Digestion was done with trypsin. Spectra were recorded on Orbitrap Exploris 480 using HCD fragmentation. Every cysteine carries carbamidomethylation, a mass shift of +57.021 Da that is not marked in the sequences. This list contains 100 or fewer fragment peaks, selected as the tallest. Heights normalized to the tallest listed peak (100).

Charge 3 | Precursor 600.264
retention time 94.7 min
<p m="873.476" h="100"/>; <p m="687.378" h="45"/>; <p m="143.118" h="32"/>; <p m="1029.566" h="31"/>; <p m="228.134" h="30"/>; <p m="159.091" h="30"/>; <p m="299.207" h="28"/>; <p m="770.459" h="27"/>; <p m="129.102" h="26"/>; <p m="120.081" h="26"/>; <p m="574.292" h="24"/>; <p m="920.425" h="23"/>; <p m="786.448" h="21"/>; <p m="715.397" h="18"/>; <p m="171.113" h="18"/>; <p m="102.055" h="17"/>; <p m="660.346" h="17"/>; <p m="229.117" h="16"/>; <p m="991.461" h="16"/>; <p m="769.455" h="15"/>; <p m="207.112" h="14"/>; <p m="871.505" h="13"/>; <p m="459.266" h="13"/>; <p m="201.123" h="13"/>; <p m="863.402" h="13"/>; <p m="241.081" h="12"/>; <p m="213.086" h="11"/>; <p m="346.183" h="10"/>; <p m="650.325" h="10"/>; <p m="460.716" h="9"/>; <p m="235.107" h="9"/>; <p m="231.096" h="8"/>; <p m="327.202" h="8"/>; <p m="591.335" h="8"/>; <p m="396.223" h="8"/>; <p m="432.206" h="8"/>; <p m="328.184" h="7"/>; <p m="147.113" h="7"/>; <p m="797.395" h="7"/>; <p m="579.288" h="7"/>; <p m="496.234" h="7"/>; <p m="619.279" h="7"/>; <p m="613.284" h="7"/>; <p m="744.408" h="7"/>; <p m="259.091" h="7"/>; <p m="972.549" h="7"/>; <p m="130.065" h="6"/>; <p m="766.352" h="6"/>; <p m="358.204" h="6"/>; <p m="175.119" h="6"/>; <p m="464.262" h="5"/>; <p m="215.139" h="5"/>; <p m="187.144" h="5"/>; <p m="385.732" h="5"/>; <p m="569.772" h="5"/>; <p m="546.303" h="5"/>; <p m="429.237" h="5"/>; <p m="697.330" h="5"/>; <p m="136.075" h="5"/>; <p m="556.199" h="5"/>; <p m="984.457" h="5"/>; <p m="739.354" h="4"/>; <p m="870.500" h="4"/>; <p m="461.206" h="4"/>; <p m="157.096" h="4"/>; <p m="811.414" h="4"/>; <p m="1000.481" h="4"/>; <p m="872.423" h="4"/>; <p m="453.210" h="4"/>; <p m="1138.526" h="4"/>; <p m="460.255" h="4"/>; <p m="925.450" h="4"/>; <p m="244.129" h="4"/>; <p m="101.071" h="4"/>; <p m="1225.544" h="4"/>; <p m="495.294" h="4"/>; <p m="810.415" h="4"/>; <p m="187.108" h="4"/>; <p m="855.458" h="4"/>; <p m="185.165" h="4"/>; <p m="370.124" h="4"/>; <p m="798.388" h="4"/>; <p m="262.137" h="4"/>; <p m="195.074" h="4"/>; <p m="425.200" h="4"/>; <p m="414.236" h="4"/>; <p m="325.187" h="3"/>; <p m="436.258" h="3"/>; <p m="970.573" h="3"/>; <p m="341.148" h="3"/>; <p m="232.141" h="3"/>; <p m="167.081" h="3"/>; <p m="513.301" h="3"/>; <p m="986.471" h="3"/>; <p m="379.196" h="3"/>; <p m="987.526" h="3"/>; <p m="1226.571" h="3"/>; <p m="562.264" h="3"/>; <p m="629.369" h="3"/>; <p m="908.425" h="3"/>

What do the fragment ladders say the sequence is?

The neutral mass calculated from the precursor m/z 600.264 and charge 3+ is 1797.770 Da.

y ions in order from the C-terminus, measured from water plus a proton (19.018):
y1 147.113: +128.095 = K
y2 262.137: +115.024 = D
y3 425.200: +163.063 = Y
y4 562.264: +137.064 = H
y5 619.279: +57.015 = G
y6 766.352: +147.073 = F
y7 863.402: +97.050 = P
y8 920.425: +57.023 = G
y9 991.461: +71.036 = A
y10 1138.526: +147.065 = F
y11 1225.544: +87.018 = S
Last y -> MH+ (whole peptide): 573.23 = unidentified residues

The steps fix (573.23 Da)SFAGPFGHYDK, where a mass stands for residues that they leave open.

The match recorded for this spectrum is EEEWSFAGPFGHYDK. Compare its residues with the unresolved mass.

EEEW weighs 573.207, for the gap of 573.23.
Total: 1797.763 Da calculated, 1797.770 Da from the precursor.

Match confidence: high, 99%
Fragment ions: {"159.091": "imm(W)", "129.102": "y1-18", "120.081": "imm(F)", "920.425": "y8", "102.055": "a1", "991.461": "y9", "863.402": "y7", "241.081": "b2-18", "460.716": "y8^2", "231.096": "a2", "432.206": "y7^2", "147.113": "y1", "496.234": "y9^2", "619.279": "y5", "613.284": "y11^2", "259.091": "b2", "766.352": "y6", "569.772": "y10^2", "697.330": "y12-18^2", "136.075": "imm(Y)", "556.199": "b4-18", "1138.526": "y10", "244.129": "y2-18", "1225.544": "y11", "370.124": "b3-18", "262.137": "y2", "425.200": "y3", "562.264": "y4"}
Probable second peptide in the scan: RFLENPDQFADAFAR [z=3] - y1 175.119, y4 464.262, b4 546.303, y5 579.288, y6 650.325, b5 660.346, y7 797.395, b7 872.423, y8 925.450, b8 1000.481